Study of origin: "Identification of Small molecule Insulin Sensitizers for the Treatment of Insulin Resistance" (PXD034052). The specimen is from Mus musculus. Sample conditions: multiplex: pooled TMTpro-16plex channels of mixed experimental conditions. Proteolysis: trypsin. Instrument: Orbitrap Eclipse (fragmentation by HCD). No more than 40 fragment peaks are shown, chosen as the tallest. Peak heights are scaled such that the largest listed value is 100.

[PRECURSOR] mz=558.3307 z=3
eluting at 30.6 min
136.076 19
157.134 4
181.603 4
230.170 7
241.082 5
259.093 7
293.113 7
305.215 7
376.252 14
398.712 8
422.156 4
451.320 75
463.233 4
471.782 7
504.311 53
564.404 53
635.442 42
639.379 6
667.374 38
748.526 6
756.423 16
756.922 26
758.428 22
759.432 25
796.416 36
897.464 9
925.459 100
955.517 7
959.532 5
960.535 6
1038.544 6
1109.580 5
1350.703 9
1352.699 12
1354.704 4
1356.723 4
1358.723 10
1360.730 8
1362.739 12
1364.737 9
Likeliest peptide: [TMTpro]-AQYEEIALK[TMTpro] (0.99)
Modified residues: a TMTpro tag on the N-terminus and a TMTpro tag on K9 | Elemental formula: C64[13C]14H127N13[15N]4O22 | Monoisotopic mass: 1671.9693 Da | Precursor error: +0.6 ppm | Explained intensity: 70% | Bonds covered: 8 of 8 | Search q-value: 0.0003 | From protein: Keratin, type II cytoskeletal 71 (Krt71, Q9R0H5) | Order not fixed by the main ion series: none
Annotation: 451.320 is y1; 564.404 is y2; 635.442 is y3; 748.526 is y4; 376.252 is b1; 504.311 is b2; 667.374 is b3; 796.416 is b4; 925.459 is b5; 1038.544 is b6; 1109.580 is b7; 639.379 is a3; 897.464 is a5; 241.082 is internal EE-H2O; 259.093 is internal EE; 293.113 is internal YE; 422.156 is internal YEE; 136.076 is immonium Y; 305.215 is cleaved tag